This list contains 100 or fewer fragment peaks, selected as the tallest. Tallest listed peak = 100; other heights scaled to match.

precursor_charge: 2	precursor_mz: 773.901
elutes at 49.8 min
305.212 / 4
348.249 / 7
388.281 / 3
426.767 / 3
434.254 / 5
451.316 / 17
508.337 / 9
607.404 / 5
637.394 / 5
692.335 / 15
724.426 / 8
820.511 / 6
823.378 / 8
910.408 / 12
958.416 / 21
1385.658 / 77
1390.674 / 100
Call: [TMTpro]-EEEMSWK[TMTpro]
Assignment confidence: 90%
Molecular formula: C56[13C]14H109N11[15N]4O21S | Theoretical neutral mass: 1545.7994 Da | Intensity explained: 24% | Bonds covered: 5 of 6 | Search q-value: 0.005 | Protein match: BRISC and BRCA1-A complex member 1 (BABAM1, Q9NWV8) | Residues: 256-262 | Taxon: Homo sapiens | Precursor neutral mass: 1545.787 Da
Peak annotations: {"305.212": "whole tag", "434.254": "b1", "451.316": "y1", "637.394": "y2", "692.335": "b3", "724.426": "y3", "823.378": "b4", "910.408": "b5"}

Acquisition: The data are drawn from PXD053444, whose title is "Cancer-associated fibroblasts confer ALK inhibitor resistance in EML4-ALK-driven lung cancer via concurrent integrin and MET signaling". The sample derives from Homo sapiens. The sample: run type: fraction series; extract: whole proteome (no phospho-enrichment); tmt channels: vehicle (DMSO) or ALK inhibitor (AL1), monoculture or coculture with fibroblasts, 4 replicates each; fraction: 10. Proteins were proteolysed with trypsin. Mass spectrometer: Q Exactive.